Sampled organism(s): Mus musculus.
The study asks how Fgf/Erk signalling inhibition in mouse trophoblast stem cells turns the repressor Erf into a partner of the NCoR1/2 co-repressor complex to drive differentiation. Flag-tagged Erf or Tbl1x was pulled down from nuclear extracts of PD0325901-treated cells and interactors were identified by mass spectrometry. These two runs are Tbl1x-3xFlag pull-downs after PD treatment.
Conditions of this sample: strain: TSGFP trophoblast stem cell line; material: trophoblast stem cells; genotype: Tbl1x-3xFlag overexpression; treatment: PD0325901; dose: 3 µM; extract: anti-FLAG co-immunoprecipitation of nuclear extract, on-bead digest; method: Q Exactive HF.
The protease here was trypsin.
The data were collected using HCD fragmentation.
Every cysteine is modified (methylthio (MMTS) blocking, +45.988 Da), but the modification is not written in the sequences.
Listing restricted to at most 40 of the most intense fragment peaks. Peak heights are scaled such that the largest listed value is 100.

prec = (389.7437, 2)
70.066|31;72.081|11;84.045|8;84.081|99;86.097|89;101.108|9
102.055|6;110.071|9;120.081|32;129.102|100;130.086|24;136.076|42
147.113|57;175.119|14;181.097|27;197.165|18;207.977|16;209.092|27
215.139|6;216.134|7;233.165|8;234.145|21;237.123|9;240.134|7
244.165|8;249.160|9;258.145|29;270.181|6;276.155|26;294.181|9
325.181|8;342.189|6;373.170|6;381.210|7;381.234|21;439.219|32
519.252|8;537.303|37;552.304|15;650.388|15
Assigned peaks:
mz,ion
147.113,y1
234.145,y2
381.210,y3
537.303,y5
650.388,y6
129.102,y1-18
130.086,y1-17
216.134,y2-18
101.108,a1
381.234,prec-17^2
270.181,internal IGV
72.081,Imm-V
84.081,Imm-K-17
86.097,Imm-L/I
120.081,Imm-F
Matches:
* KIGVFSK [99%]
Formula: C37H63N9O9
Calculated monoisotopic mass: 777.4749 Da
Share of listed intensity explained: 58%
Order not shown by the fragments: G3-V4